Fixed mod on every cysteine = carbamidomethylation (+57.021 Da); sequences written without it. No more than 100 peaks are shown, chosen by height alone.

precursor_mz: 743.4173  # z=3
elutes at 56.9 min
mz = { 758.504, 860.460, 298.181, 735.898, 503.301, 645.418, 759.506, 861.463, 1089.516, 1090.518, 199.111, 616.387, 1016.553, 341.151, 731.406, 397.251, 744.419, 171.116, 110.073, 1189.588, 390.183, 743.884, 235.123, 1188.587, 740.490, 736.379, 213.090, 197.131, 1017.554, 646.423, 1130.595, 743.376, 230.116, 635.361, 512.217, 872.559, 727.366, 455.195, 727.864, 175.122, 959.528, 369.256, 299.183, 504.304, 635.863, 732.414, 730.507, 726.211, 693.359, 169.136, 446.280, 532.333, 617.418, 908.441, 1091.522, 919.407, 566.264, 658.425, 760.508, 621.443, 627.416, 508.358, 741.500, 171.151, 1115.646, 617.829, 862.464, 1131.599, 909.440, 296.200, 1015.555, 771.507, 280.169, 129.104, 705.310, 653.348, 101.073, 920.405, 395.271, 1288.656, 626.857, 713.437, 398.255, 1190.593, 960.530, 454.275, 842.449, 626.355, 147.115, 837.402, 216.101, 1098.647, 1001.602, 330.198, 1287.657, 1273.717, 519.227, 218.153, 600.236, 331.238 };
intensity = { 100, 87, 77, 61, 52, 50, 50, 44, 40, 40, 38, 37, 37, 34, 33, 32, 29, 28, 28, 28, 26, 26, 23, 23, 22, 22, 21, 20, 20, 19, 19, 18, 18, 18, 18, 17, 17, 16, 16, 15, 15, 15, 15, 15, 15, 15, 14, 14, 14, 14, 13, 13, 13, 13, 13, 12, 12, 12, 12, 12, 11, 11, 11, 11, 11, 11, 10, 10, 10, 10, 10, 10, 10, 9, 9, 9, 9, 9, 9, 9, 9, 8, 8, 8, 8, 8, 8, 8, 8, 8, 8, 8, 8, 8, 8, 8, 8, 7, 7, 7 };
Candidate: HPIIALLPDQNGVEDLGGTLR - 0.99
Modified residues: none
Calculated monoisotopic mass: 2227.1961 Da
Protein match: CTP synthase (pyrG, A0A1D2JY35)
Residues: 412-432
Precursor neutral mass: 2227.230 Da
Order taken from the database: H1-P2, I3-A5, P8-Q10, E14-D15, G18-L20
Matched peaks: 175.122 is y1; 446.280 is y4; 503.301 is y5; 616.387 is y6; 860.460 is y8; 959.528 is y9; 1016.553 is y10; 1130.595 is y11; 235.123 is b2; 532.333 is b5; 645.418 is b6; 758.504 is b7; 1098.647 is b10; 635.361 is b12 2+; 842.449 is y8-H2O; 727.366 is y14-NH3 2+; 330.198 is b3-H2O; 740.490 is b7-H2O; 626.355 is b12-H2O 2+; 617.418 is a6; 730.507 is a7; 216.101 is internal-GGT; 341.151 is internal-PDQ; 395.271 is internal-PIIA; 455.195 is internal-PDQN; 508.358 is internal-PIIAL; 512.217 is internal-PDQNG; 621.443 is internal-PIIALL; 101.073 is Q immonium; 110.073 is H immonium; 504.304 is y5 M+1; 626.857 is b12-H2O 2+ M+1; 635.863 is b12 2+ M+1; 646.423 is b6 M+1; 727.864 is y14-NH3 2+ M+1; 741.500 is b7-H2O M+1; 759.506 is b7 M+1; 760.508 is b7 M+2; 861.463 is y8 M+1; 862.464 is y8 M+2; 960.530 is y9 M+1; 1017.554 is y10 M+1; 1131.599 is y11 M+1

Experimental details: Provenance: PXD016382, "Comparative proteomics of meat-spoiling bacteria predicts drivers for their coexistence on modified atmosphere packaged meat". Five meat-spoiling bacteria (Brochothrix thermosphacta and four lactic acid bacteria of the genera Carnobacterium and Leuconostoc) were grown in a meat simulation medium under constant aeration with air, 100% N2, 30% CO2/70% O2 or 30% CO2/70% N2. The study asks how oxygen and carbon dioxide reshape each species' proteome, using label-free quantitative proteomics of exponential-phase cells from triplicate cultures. Sample details: material: bacterial cells; medium: meat simulation medium; time: exponential growth phase. Peptides were produced with trypsin as the protease. Fragmentation: HCD; instrument: Q Exactive HF-X.